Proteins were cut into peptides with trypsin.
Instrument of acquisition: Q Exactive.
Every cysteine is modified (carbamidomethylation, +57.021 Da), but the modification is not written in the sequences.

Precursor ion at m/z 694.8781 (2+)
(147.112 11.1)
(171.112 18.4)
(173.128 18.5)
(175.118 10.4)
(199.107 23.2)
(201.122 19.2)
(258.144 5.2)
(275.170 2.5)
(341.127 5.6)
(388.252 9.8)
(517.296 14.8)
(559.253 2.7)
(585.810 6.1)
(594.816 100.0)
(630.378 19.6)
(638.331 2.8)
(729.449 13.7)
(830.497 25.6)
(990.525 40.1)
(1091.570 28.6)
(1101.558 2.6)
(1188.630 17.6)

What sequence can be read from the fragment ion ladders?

The precursor's neutral mass is 1387.742 Da, given m/z 694.8781 and charge 2+.

The y ladder begins at 19.018 (water plus a proton) and is read from the C-terminus:
y1 147.112: +128.094 = K
y2 275.170: +128.058 = Q
y3 388.252: +113.082 = L/I
y4 517.296: +129.044 = E
y5 630.378: +113.082 = L/I
y6 729.449: +99.071 = V
y7 830.497: +101.048 = T
y8 990.525: +160.028 = C(+57.02)
y9 1091.570: +101.045 = T
y10 1188.630: +97.060 = P
What is left from the last y ion to MH+: 200.12 = possibly L/I + S, or T + V (order not shown)

With a proton (1.007) as the starting point, the b ladder from the N-terminus reads:
b2 201.122: +200.115 = possibly L/I + S, or T + V (order not shown)
b? 559.253: +358.131 = residues not identified by this step

These steps get as far as <200.115>PTCTVLELQK, leaving the gaps open. Read L as L or I.

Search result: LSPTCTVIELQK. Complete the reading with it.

Gap 200.115 -> LS (200.116)
Total: 1387.738 Da calculated, 1387.742 Da from the precursor.

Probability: 0.99
Peak assignments: [(147.112, "y1"), (275.170, "y2"), (388.252, "y3"), (517.296, "y4"), (630.378, "y5"), (729.449, "y6"), (830.497, "y7"), (990.525, "y8"), (1091.570, "y9"), (1188.630, "y10"), (594.816, "y10++"), (638.331, "y11++"), (201.122, "b2"), (559.253, "b5"), (258.144, "y2-NH3"), (585.810, "y10-H2O++"), (173.128, "a2"), (171.112, "PT-CO internal"), (199.107, "PT internal")]